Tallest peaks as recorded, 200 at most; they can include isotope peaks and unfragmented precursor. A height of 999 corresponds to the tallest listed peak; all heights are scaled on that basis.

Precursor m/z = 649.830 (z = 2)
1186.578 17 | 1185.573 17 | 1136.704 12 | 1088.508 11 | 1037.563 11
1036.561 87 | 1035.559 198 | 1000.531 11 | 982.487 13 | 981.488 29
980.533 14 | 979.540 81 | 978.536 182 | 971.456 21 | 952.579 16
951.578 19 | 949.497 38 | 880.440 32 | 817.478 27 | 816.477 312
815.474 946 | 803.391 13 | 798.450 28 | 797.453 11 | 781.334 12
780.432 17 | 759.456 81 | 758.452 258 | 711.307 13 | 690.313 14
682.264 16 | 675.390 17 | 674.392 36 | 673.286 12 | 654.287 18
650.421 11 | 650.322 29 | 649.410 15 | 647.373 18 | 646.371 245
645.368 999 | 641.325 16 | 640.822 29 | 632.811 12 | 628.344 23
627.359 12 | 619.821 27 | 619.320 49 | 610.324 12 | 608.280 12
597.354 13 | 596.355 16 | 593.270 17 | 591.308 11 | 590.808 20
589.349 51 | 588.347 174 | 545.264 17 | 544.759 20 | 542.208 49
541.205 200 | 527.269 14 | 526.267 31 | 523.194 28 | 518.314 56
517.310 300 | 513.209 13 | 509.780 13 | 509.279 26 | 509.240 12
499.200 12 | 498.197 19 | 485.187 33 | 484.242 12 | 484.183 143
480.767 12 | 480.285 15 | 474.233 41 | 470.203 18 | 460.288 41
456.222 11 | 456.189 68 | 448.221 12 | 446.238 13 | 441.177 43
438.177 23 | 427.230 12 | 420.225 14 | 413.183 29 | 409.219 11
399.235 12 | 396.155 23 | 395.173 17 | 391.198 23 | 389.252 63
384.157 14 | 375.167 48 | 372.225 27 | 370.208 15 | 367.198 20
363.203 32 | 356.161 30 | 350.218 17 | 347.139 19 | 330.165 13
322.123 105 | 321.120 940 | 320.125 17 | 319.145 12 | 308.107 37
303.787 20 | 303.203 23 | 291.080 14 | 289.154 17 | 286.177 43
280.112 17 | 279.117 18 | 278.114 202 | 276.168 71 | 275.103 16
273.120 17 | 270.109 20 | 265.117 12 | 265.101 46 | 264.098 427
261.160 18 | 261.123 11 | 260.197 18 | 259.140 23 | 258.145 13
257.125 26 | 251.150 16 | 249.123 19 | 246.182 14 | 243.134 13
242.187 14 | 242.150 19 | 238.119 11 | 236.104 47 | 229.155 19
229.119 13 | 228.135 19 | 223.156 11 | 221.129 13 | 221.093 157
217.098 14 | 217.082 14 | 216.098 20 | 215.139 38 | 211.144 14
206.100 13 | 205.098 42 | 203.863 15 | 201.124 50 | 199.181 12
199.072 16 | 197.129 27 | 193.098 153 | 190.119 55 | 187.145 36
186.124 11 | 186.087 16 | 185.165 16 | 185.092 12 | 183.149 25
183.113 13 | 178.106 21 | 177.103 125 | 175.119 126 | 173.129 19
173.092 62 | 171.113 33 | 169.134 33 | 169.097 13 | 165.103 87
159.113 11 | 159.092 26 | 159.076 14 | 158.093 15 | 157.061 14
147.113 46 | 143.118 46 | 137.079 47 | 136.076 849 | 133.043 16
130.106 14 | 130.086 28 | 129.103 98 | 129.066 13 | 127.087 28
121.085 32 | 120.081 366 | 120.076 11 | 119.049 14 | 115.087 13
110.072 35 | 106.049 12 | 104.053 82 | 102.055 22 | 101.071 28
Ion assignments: 175.119 -> y1+ +R, 276.168 -> y2+ +T, 389.252 -> y3+ +L, 460.288 -> y4+ +A, 517.310 -> y5+ +G, 588.347 -> y6+ +A, 645.368 -> y7+ +G, 758.452 -> y8+ +L, 815.474 -> y9+ +G, 978.536 -> y10+ +Y, 1035.559 -> y11+ +G, 264.098 -> b2+ +(+43.01)-GY, 321.120 -> b3+ +G, 484.183 -> b4+ +Y, 541.205 -> b5+ +G, 654.287 -> b6+ +L, 711.307 -> b7+ +G, 158.093 -> y1-NH3+, 259.140 -> y2-NH3+, 372.225 -> y3-NH3+, 627.359 -> y7-H2O+, 628.344 -> y7-NH3+, 798.450 -> y9-NH3+, 399.235 -> y9-H2O++, 480.767 -> y10-H2O++, 509.279 -> y11-H2O++, 590.808 -> y12-H2O++, 523.194 -> b5-H2O+, 236.104 -> a2+, 456.189 -> a4+, 513.209 -> a5+, 640.822 -> parent-H2O++, 101.071 -> internal-GA-CO, 129.066 -> internal-GA, 143.118 -> internal-GL-CO, 171.113 -> internal-GL, 186.087 -> internal-GAG, 187.145 -> internal-LT-CO, 193.098 -> internal-YG-CO, 197.129 -> internal-LT-H2O, 215.139 -> internal-LT, 221.093 -> internal-YG, 228.135 -> internal-GLG, 242.150 -> internal-LGA, 257.125 -> internal-GAGA, 278.114 -> internal-GYG, 286.177 -> internal-ALT, 384.157 -> internal-YGY, 391.198 -> internal-GYGL, 441.177 -> internal-YGYG, 136.076 -> Imm-Y, 137.079 -> Imm-Y iso1, 265.101 -> b2+ iso1, 279.117 -> internal-GYG iso1, 322.123 -> b3+ iso1, 485.187 -> b4+ iso1, 509.780 -> y11-H2O++ iso1, 518.314 -> y5+ iso1, 542.208 -> b5+ iso1, 589.349 -> y6+ iso1, 591.308 -> y12-H2O++ iso1, 641.325 -> parent-H2O++ iso1, 646.371 -> y7+ iso1, 647.373 -> y7+ iso2, 759.456 -> y8+ iso1, 816.477 -> y9+ iso1, 817.478 -> y9+ iso2, 979.540 -> y10+ iso1, 1036.561 -> y11+ iso1, 1037.563 -> y11+ iso2
Hits:
1) (+43.01)-GYGYGLGAGALTR, probability 0.90
Modifications: carbamylation on the N-terminus
Monoisotopic mass: 1297.6415 Da
Matched intensity: 73%
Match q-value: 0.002
Observed mass: 1297.645 Da

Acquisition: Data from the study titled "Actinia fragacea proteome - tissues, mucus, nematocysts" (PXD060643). Taxonomy: Actinia fragacea. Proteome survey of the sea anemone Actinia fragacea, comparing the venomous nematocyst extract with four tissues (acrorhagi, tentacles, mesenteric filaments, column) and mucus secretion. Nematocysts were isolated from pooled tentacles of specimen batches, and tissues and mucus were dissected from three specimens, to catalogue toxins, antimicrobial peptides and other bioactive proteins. Experimental condition: extract: SDT buffer protein extract, trypsin digest. Proteolytic enzyme: trypsin. The peptide ions were fragmented by HCD; the mass spectrometer was Q Exactive HF.